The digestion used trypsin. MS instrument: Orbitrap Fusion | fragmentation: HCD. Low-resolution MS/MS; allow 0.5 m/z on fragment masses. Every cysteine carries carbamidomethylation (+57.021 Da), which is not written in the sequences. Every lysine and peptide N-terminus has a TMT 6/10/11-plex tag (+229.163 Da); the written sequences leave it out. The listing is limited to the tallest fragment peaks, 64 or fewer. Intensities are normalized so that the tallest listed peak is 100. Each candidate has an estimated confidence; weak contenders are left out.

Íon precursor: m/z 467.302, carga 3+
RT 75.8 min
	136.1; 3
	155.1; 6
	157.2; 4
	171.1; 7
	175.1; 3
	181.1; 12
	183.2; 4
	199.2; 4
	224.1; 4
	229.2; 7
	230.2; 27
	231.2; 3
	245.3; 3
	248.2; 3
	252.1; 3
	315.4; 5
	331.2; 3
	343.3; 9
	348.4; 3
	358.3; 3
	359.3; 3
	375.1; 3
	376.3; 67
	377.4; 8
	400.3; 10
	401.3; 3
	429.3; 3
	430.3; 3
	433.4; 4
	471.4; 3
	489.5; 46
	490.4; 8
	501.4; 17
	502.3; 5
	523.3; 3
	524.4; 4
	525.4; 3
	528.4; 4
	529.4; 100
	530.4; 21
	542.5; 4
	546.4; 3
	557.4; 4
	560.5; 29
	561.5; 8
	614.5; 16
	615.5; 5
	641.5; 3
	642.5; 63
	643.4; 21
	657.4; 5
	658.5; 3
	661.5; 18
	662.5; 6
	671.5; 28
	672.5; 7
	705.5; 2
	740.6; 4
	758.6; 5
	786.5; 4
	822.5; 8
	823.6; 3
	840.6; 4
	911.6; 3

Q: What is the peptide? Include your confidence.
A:
1. IGELPTALK, 99%

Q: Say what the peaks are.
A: y1+ at 376.3; y2+ at 489.5; y3+ at 560.5; y4+ at 661.5; y4++ at 331.2; y5+ at 758.6; b1+ at 343.3; b2+ at 400.3; b4+ at 642.5; b6+ at 840.6; b7+ at 911.6; y1-H2O+ at 358.3; y5-H2O+ at 740.6; b6-H2O+ at 822.5; a1+ at 315.4; a4+ at 614.5; b3+ or y8++ at 529.4; y1+ M+1 at 377.4; b2+ M+1 at 401.3; y2+ M+1 at 490.4; y3+ M+1 at 561.5; b4+ M+1 at 643.4; y4+ M+1 at 662.5; b6-H2O+ M+1 at 823.6

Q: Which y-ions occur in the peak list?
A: y1, y2, y3, y4 and y5.

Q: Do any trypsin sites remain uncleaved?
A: No, none.